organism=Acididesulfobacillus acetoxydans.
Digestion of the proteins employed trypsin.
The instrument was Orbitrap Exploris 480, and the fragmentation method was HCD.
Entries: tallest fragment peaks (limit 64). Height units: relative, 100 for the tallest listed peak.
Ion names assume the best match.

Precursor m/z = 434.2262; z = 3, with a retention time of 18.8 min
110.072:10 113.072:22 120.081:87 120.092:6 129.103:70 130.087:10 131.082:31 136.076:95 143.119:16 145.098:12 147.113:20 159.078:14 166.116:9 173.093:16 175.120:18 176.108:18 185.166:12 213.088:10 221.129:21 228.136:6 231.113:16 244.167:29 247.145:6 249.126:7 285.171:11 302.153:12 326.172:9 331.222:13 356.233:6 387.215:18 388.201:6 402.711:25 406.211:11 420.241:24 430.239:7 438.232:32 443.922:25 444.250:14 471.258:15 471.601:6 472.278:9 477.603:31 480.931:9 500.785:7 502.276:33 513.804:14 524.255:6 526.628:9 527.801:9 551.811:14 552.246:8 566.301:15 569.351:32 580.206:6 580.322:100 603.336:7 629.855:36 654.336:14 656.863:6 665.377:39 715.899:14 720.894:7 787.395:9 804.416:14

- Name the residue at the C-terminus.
  Lysine [K].

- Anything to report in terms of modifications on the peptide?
  No reportable modification.

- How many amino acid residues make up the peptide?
  10 amino acid residues.

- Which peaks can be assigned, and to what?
  y1 +K: 147.11
y2 +P: 244.17
y4 +DL: 472.28
y5++ +P: 285.17
b3 +KNY: 406.21
y1-H2O: 129.10
y1-NH3: 130.09
b2-H2O++: 113.07
b3-H2O: 388.20
b4-NH3: 552.25
imm(Y): 136.08

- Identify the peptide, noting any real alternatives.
  KNYYYPDLPK
Match confidence: confident

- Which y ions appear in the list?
  y1, y2, y4 and y5.

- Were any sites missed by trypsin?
  n = 1; after K1.